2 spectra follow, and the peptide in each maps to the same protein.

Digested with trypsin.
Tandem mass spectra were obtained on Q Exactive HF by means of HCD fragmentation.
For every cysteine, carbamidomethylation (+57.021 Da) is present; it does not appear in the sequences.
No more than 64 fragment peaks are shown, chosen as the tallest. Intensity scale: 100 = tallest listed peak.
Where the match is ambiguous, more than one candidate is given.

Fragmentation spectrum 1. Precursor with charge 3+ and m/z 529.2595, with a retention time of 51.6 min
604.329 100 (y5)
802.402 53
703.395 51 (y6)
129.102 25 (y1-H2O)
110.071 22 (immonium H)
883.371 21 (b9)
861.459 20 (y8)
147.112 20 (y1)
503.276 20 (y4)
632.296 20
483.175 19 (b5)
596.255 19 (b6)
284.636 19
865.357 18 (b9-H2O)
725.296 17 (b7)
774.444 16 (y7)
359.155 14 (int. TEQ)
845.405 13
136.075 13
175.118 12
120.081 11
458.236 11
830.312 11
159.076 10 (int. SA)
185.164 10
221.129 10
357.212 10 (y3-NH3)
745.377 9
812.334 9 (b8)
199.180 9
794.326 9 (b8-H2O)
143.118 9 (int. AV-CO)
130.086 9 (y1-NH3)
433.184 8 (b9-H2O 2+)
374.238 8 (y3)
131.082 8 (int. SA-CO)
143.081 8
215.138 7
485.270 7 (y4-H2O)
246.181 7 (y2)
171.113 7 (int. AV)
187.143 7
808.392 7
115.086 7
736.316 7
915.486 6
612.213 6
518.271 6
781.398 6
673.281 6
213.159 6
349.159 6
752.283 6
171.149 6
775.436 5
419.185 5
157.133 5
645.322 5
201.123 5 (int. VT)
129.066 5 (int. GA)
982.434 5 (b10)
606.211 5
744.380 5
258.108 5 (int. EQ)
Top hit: GCHGAIESAVTEQVK (prob. 99%)

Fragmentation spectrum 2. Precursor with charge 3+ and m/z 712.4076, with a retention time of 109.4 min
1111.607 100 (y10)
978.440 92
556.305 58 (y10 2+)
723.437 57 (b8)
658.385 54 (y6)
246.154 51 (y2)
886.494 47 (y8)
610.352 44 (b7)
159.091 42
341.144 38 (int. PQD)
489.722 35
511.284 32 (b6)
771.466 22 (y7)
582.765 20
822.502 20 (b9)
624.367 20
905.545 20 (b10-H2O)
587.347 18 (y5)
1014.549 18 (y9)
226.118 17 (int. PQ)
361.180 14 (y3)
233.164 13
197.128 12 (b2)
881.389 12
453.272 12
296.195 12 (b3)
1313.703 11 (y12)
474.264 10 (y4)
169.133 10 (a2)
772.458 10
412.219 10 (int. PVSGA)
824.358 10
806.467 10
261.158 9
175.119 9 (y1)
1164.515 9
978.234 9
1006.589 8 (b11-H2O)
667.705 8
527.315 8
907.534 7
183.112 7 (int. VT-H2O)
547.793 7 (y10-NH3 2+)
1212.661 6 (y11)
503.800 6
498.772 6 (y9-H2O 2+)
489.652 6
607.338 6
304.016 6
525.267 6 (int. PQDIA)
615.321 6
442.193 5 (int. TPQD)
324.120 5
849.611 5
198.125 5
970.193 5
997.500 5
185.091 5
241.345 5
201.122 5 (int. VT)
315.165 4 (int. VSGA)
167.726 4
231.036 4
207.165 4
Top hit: VPVSGAVIVTTPQDIALLDAR (prob. 99%)

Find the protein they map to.
Iron-sulfur cluster carrier protein (apbC, A0A9E4U238, Candidatus Thiodiazotropha).

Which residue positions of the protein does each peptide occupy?
GCHGAIESAVTEQVK (53-67), VPVSGAVIVTTPQDIALLDAR (229-249).

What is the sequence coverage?
36 of 363 amino acid residues (10%).